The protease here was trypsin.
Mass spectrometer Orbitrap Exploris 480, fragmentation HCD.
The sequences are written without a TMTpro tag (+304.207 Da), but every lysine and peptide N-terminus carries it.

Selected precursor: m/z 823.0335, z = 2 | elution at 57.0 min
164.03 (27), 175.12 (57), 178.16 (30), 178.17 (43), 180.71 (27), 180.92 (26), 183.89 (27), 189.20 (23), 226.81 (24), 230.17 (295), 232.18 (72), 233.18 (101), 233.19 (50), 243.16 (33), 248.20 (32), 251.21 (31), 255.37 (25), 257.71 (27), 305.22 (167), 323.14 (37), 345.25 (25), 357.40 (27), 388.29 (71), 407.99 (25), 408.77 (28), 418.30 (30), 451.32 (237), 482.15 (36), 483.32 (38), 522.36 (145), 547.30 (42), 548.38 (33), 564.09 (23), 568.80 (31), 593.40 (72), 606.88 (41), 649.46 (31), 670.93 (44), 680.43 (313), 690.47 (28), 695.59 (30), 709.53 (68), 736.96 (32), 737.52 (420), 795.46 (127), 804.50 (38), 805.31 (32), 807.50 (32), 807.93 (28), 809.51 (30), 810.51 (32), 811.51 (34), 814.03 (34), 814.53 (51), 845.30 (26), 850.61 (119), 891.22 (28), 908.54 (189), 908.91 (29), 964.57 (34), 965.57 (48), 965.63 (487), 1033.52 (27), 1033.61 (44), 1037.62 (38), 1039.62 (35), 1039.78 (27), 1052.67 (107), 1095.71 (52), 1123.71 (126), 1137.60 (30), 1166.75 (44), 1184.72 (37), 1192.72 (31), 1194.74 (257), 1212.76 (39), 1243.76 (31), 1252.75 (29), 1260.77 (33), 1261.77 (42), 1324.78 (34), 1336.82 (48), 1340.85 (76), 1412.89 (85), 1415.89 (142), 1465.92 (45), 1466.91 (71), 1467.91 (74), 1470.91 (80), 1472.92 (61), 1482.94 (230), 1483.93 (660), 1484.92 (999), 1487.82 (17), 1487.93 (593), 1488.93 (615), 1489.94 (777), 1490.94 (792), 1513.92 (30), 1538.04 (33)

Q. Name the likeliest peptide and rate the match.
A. KLDSAAK
P(correct): 99%

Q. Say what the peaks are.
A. 965.63 [b3]; 737.52 [b1]; 680.43 [y4]; 1194.74 [b6]; 451.32 [y1]; 908.54 [y6]; 305.22 [intact tag]; 522.36 [y2]; 795.46 [y5]; 1123.71 [b5]; 850.61 [b2]; 1052.67 [b4]; 593.40 [y3]; 709.53 [a1]; 1095.71 [a5]; 814.53 [parent-H2O++ M+1]; 1166.75 [a6]; 814.03 [parent-H2O++]